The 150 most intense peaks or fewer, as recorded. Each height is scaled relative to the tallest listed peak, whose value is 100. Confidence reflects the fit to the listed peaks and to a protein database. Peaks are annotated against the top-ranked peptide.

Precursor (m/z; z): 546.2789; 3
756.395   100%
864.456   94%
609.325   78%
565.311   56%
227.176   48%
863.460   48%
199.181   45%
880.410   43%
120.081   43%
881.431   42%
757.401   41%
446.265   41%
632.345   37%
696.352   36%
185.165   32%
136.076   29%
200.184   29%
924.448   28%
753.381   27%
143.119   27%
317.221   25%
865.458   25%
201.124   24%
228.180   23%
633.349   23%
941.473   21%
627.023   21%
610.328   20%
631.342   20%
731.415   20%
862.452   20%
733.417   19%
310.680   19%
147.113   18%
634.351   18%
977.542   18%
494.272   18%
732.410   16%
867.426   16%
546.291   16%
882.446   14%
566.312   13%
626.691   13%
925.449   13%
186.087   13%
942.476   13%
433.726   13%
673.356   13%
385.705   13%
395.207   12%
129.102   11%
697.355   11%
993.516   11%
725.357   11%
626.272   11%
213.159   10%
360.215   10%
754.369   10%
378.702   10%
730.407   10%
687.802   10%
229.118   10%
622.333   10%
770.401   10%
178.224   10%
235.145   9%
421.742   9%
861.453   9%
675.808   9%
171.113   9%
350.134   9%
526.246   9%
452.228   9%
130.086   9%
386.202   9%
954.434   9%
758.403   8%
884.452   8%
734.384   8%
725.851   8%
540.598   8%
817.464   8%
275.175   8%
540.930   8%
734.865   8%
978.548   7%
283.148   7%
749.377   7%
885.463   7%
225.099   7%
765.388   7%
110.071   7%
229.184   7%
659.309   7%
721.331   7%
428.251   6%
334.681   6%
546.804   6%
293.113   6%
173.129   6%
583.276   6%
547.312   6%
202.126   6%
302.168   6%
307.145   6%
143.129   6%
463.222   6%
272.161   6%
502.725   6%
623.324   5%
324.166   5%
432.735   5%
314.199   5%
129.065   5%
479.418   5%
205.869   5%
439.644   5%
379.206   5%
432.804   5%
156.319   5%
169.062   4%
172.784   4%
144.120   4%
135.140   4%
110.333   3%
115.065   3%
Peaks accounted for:
m/z 147.11: y1 +K
m/z 317.22: y3 +GI
m/z 446.27: y4 +E
m/z 609.33: y5 +Y
m/z 756.40: y6 +F
m/z 378.70: y6²⁺
m/z 884.45: y7 +Q
m/z 941.47: y8 +G
m/z 171.11: b2 +GL
m/z 395.21: b4 +SH
m/z 494.27: b5 +V
m/z 565.31: b6 +A
m/z 696.35: b7 +M
m/z 753.38: b8 +G
m/z 881.43: b9 +Q
m/z 129.10: y1-H2O
m/z 130.09: y1-NH3
m/z 428.25: y4-H2O
m/z 867.43: y7-NH3
m/z 433.73: y7-H2O²⁺
m/z 924.45: y8-NH3
m/z 725.36: y13-NH3²⁺
m/z 143.12: a2
m/z 540.60: p-NH3³⁺
m/z 173.13: int(LS-CO)
m/z 186.09: int(GQ)
m/z 201.12: int(LS)
m/z 225.10: int(SH)
m/z 293.11: int(YE)
m/z 324.17: int(SHV)
m/z 350.13: int(YEG)
m/z 463.22: int(YEGI)
m/z 110.07: imm(H)
m/z 120.08: imm(F)
m/z 136.08: imm(Y)
m/z 144.12: a2+i
m/z 202.13: int(LS)+i
m/z 379.21: y6²⁺+i
m/z 540.93: p-NH3³⁺+i
m/z 566.31: b6+i
m/z 610.33: y5+i
m/z 697.36: b7+i
m/z 757.40: y6+i
m/z 758.40: y6+2i
m/z 885.46: y7+i
m/z 925.45: y8-NH3+i
m/z 942.48: y8+i
First choice: GLSHVAMGQFYEGIK (confident)
Elemental formula: C74H113N19O21S; Calculated monoisotopic mass: 1635.8079 Da; Precursor error: +4.2 ppm; Share of listed intensity explained: 47%; Source protein: Tetratricopeptide repeat domain 13 (Ttc13, A0A1L1SSC7); Taxon: Mus musculus; Neutral mass: 1635.815 Da

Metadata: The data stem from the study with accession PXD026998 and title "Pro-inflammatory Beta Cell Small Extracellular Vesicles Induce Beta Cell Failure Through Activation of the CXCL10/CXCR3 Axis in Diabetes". This one is from Mus musculus. Experimental condition: strain: MIN6; material: small extracellular vesicles from beta cells. enzyme=trypsin. Setup: Orbitrap Fusion Lumos, HCD.